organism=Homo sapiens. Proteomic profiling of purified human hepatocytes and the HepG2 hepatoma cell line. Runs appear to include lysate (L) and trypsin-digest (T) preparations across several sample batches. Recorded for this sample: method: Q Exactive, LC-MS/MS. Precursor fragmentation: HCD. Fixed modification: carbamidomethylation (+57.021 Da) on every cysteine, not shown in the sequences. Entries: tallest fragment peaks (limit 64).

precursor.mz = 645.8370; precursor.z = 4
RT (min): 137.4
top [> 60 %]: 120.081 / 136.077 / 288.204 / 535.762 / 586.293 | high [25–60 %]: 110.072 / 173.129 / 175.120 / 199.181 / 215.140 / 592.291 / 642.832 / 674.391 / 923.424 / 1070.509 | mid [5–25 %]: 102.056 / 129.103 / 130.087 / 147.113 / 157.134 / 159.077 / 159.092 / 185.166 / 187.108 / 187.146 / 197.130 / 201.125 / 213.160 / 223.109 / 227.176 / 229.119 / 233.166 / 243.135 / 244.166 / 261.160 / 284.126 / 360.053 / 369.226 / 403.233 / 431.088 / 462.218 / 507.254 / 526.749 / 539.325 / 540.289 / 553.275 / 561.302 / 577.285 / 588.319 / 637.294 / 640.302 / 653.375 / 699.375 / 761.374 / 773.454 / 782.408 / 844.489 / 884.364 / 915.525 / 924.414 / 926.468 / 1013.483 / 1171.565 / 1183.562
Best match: TVSHQSPGEFLLITGSGSELHDLR 0.99
Modified residues: none | Chemical formula: C112H178N32O38 | Monoisotopic mass: 2579.2980 Da | Matched intensity: 74% | Source protein: Dimethylglycine dehydrogenase, mitochondrial (DMGDH, Q9UI17) | Position in protein: 582-605 | Species: Homo sapiens | Residues the ladder does not order: T1-V2, S3-Q5, P7-E9, G17-S18
Peak annotations: 102.056 imm. E, 110.072 imm. H, 120.081 imm. F, 159.077 int(TG), 173.129 a2, 175.120 y1, 187.108 int(VS), 187.146 int(IT-CO), 197.130 int(IT-H2O), 199.181 int(LL-CO), 201.125 b2, 215.140 int(IT), 227.176 int(LL), 229.119 int(DL), 233.166 int(FL-CO), 243.135 int(EL), 261.160 int(FL), 284.126 int(PGE), 288.204 y2, 403.233 y3, 462.218 b9(2+), 507.254 y9(2+), 526.749 b10-H2O(2+), 535.762 y10(2+), 540.289 y4, 553.275 b5, 577.285 y11-H2O(2+), 586.293 y11(2+), 592.291 b11(2+), 640.302 b6, 642.832 y12(2+), 653.375 y5, 699.375 y13(2+), 782.408 y6, 923.424 b9, 926.468 y8, 1013.483 y9, 1070.509 b10, 1171.565 y11, 1183.562 b11